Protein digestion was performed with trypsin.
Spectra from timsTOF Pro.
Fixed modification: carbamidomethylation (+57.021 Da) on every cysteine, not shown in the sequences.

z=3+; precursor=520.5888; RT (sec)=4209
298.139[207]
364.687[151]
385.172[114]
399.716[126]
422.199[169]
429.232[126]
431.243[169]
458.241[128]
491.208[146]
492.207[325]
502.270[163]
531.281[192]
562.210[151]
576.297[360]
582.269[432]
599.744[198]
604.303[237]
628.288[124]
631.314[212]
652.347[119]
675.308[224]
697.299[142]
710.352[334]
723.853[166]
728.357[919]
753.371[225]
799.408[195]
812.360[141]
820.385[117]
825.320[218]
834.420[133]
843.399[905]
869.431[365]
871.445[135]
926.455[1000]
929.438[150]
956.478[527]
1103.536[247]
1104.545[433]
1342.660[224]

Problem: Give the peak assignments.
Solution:
- 431.243: y3+ +FHK
- 502.270: y4+ +A
- 631.314: y5+ +E
- 728.357: y6+ +P
- 364.687: y6++
- 843.399: y7+ +D
- 422.199: y7++
- 956.478: y8+ +I
- 1103.536: y9+ +F
- 723.853: y12++ +DDL
- 604.303: b5+
- 929.438: b8+ +IDP
- 710.352: y6-H2O+
- 576.297: a5+
- 298.139: int PEA
- 491.208: int DDLF

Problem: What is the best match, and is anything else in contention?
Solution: IDDLFIDPEAFHK
P(correct): 99%

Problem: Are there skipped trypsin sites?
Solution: None.

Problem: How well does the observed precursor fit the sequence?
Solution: Calc. m/z 520.5962, error -14.2 ppm.